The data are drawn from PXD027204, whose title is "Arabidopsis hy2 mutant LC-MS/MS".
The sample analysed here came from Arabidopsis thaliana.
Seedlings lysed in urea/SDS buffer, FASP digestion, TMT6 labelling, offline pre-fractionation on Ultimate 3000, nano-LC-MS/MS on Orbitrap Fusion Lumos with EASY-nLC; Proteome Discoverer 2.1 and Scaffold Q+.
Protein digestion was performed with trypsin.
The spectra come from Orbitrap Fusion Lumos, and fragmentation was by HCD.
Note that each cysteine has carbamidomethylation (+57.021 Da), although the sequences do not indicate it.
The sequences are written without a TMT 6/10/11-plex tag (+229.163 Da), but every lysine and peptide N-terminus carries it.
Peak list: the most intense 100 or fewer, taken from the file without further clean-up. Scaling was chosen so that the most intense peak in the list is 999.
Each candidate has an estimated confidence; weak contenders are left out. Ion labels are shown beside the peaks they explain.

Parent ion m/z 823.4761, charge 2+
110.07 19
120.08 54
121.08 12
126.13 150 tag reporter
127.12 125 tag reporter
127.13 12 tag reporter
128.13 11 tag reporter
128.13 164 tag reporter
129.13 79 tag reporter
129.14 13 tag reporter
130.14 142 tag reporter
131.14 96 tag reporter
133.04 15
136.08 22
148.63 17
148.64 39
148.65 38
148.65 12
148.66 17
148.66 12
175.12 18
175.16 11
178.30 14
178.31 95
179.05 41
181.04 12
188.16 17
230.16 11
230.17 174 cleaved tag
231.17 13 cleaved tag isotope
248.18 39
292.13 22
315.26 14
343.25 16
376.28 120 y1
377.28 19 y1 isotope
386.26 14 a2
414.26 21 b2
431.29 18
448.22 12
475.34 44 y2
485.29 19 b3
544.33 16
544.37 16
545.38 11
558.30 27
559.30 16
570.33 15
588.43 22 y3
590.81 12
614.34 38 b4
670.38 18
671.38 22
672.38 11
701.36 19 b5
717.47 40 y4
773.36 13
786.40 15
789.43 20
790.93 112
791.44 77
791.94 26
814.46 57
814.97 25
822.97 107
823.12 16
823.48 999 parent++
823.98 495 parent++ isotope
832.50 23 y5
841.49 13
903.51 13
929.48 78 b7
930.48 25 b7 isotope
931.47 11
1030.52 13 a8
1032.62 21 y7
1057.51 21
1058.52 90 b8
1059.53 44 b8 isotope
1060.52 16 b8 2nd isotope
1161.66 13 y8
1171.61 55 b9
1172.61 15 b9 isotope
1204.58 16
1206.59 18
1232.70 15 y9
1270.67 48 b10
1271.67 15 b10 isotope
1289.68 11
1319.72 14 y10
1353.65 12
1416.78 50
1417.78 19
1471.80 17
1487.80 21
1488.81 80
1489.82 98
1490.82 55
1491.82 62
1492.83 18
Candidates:
1. PSAESLDELVK [99%]
Formula: C67[13C]8H126N14[15N]2O24
Theoretical neutral mass: 1644.9340 Da
Precursor mass error: +2.2 ppm
Intensity explained: 65%
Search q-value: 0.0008